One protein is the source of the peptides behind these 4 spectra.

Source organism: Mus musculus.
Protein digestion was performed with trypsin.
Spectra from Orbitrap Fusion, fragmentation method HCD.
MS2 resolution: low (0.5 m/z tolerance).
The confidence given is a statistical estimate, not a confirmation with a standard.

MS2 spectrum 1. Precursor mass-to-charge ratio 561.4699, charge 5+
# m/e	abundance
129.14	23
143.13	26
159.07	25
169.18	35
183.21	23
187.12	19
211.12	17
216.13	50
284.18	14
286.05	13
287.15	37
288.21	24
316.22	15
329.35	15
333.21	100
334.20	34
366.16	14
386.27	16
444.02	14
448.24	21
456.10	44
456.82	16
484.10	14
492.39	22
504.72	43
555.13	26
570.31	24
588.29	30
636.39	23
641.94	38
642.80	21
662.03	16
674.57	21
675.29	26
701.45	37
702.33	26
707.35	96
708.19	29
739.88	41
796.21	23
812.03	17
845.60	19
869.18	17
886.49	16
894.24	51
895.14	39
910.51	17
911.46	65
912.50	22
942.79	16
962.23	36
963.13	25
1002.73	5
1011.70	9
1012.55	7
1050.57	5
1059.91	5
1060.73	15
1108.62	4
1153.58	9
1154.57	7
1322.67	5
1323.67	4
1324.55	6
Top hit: SQAVDSPPVSVNHYSANSHQHIDWK, 0.99
Fragment assignments:
333.21,y2
448.24,y3
1322.67,y11
662.03,y11++
869.18,y14++
962.23,y16++
641.94,y16+++
1011.70,y17++
1059.91,y18++
707.35,y18+++
1108.62,y19++
216.13,b2
287.15,b3
386.27,b4
588.29,b6
886.49,b24+++
129.14,y1-H2O
316.22,y2-NH3
1002.73,y17-H2O++
570.31,b6-H2O
159.07,W immonium
1323.67,y11 isotope

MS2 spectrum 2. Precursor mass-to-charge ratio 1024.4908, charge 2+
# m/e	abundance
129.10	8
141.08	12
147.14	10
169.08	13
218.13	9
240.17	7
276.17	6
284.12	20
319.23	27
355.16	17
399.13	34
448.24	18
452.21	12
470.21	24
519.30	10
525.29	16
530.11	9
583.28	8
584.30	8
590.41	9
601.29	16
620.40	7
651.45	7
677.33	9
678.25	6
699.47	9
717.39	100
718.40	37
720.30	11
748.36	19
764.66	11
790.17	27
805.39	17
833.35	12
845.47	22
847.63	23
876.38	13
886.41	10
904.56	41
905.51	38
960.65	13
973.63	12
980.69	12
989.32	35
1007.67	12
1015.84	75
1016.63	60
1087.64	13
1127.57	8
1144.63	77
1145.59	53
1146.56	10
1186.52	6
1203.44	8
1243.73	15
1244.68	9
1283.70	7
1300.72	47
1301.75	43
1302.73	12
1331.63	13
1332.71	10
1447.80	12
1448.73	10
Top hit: APADDMFGVGNQKPTAETAK, 0.99
Fragment assignments:
147.14,y1
218.13,y2
319.23,y3
448.24,y4
519.30,y5
620.40,y6
717.39,y7
845.47,y8
973.63,y9
1087.64,y10
1144.63,y11
1243.73,y12
1300.72,y13
1447.80,y14
790.17,y15++
847.63,y16++
989.32,y19++
169.08,b2
240.17,b3
355.16,b4
470.21,b5
601.29,b6
748.36,b7
805.39,b8
904.56,b9
1203.44,b12
1331.63,b13
129.10,y1-H2O
699.47,y7-H2O
1127.57,y11-NH3
1283.70,y13-NH3
452.21,b5-H2O
583.28,b6-H2O
886.41,b9-H2O
1186.52,b12-NH3
141.08,a2
720.30,a7
876.38,a9
1015.84,prec-H2O++
718.40,y7 isotope
1145.59,y11 isotope
1244.68,y12 isotope
1301.75,y13 isotope
1332.71,b13 isotope
1448.73,y14 isotope

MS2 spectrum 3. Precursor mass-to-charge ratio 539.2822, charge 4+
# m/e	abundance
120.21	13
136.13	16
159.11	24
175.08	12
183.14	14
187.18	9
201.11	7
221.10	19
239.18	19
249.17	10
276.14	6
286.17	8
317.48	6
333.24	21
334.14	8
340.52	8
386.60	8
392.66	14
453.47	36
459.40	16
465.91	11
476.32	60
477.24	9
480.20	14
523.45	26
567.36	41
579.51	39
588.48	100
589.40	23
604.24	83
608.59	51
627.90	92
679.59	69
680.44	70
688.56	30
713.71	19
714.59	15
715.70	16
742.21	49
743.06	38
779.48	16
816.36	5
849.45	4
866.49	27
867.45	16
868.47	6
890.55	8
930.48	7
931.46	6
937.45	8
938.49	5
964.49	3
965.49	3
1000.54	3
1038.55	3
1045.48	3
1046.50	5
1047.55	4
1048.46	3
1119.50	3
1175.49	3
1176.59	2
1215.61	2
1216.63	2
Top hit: HTLGGHRDATEISVLSFWK, 0.99
Fragment assignments:
333.24,y2
480.20,y3
567.36,y4
680.44,y5
779.48,y6
866.49,y7
239.18,b2
1046.50,b10
1175.49,b11
588.48,b11++
392.66,b11+++
688.56,b13++
459.40,b13+++
849.45,y7-NH3
221.10,b2-H2O
579.51,b11-H2O++
679.59,b13-H2O++
159.11,W immonium
867.45,y7 isotope
1047.55,b10 isotope
1176.59,b11 isotope

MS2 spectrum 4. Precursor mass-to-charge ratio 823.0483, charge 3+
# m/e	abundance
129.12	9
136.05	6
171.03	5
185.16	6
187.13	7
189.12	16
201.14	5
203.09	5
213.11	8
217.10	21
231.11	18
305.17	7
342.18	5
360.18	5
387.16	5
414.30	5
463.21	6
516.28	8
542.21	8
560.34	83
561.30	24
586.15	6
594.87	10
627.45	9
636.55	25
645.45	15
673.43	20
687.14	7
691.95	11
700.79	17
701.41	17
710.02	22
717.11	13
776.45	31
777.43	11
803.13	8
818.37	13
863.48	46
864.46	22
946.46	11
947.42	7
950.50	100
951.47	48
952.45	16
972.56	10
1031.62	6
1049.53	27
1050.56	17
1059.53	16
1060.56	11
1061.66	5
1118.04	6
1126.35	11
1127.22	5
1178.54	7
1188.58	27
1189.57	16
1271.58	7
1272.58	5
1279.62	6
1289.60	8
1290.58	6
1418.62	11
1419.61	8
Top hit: SESTFEHQLETEVSSCLPGTSAK, 0.99
Fragment assignments:
305.17,y3
463.21,y5
560.34,y6
673.43,y7
776.45,y8
863.48,y9
950.50,y10
1049.53,y11
1178.54,y12
1279.62,y13
1126.35,y21++
217.10,b2
818.37,b7
946.46,b8
1059.53,b9
1188.58,b10
594.87,b10++
1289.60,b11
645.45,b11++
1418.62,b12
710.02,b12++
803.13,b14++
129.12,y1-H2O
201.14,y2-NH3
516.28,y11-H2O++
387.16,b4-H2O
1271.58,b11-H2O
636.55,b11-H2O++
700.79,b12-H2O++
189.12,a2
561.30,y6 isotope
777.43,y8 isotope
864.46,y9 isotope
947.42,b8 isotope
951.47,y10 isotope
1050.56,y11 isotope
1060.56,b9 isotope
1189.57,b10 isotope
1290.58,b11 isotope
1419.61,b12 isotope

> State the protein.
Rho GTPase-activating protein 21 (Arhgap21, Q6DFV3).